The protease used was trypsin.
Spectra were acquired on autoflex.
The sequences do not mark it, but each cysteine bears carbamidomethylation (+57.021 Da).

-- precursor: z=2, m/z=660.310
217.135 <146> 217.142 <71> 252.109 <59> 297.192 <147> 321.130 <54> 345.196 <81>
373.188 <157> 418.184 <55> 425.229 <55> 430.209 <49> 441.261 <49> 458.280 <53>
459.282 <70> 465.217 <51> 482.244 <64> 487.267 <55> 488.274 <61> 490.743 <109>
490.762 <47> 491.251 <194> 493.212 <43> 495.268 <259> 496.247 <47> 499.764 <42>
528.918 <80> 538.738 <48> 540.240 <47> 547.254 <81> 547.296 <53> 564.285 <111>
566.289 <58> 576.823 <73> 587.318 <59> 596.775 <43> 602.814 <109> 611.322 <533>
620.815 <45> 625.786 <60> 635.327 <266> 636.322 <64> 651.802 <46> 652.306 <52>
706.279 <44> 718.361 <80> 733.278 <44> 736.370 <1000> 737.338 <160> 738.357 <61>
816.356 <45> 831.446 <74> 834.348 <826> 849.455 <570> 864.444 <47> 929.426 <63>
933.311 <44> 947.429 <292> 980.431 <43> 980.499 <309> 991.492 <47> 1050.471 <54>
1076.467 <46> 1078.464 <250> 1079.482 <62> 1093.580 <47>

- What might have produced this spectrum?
  AGIMITAS(ph)HNPK
Confidence: confident, 99%

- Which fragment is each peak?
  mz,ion
495.268,y4
834.348,y7
947.429,y8
1078.464,y9
373.188,b4
587.318,b6
1076.467,b10
538.738,b10++
564.285,y5-H3PO4
635.327,y6-H3PO4
736.370,y7-H3PO4
816.356,y7-H2O
849.455,y8-H3PO4
929.426,y8-H2O
425.229,y8-H3PO4++
465.217,y8-H2O++
980.499,y9-H3PO4
490.762,y9-H3PO4++
1093.580,y10-H3PO4
547.296,y10-H3PO4++
864.444,b9-H3PO4
345.196,a4
611.322,p-H3PO4++
651.802,p-NH3++
252.109,int HN
652.306,p-NH3++ isotope

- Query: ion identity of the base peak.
  For m/z 736.370, the assignment is y7-H3PO4: the last 7 residues (TASHNPK), charge 1+ after loss of phosphoric acid.

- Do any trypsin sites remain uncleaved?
  Zero.

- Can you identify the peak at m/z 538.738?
  The peak at m/z 538.738 belongs to b10++, i.e. the first 10 residues (AGIMITASHN), charge 2+.

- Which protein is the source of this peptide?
  Phosphopentomutase (PGM2, Q96G03), residues 158 to 169.